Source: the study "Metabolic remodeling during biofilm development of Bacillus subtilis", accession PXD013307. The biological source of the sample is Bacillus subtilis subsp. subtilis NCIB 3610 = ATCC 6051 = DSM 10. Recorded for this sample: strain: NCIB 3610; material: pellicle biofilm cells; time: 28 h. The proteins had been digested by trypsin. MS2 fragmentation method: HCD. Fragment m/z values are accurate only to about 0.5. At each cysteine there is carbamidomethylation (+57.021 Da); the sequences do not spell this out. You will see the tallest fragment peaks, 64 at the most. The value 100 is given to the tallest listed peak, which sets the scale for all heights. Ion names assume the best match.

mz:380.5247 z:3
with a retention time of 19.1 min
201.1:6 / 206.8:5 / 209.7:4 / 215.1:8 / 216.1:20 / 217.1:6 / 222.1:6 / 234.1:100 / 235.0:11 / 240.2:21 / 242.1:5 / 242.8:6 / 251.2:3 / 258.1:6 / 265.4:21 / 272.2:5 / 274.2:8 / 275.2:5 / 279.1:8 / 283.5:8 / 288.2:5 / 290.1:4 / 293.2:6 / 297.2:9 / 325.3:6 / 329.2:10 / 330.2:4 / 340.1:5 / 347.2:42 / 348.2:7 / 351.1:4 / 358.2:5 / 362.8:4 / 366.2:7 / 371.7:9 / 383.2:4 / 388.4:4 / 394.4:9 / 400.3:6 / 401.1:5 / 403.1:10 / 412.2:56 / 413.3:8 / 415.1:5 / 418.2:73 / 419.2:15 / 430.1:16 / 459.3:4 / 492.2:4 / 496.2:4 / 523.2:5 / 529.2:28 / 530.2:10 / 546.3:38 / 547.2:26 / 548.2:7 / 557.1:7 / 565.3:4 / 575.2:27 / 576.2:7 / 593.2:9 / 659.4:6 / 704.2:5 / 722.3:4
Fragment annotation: 234.1 y2 +SK, 347.2 y3 +L, 418.2 y4 +A, 274.2 y5^2 +E, 258.1 b2 +EK, 430.1 b4 +GD, 593.2 b5 +Y, 722.3 b6 +E, 329.2 y3-H2O, 240.2 b2-H2O, 412.2 b4-H2O, 575.2 b5-H2O, 216.1 y2-H2O or b4^2, 297.2 b5^2 or b3-H2O, 419.2 y4 M+1
Leading candidate: EKGDYEALSK
Confidence: 99%
Lower-ranked matches: n/a
Elemental formula: C49H78N12O19 | Calculated mass: 1138.5506 Da | Precursor mass error: +1.4 ppm | Share of listed intensity explained: 53% | Protein match: Small ribosomal subunit protein uS14A (rpsN2, O31587) | Species: Bacillus subtilis | Neutral mass: 1138.552 Da | Stretches of unproven order: E1-K2, G3-D4, S9-K10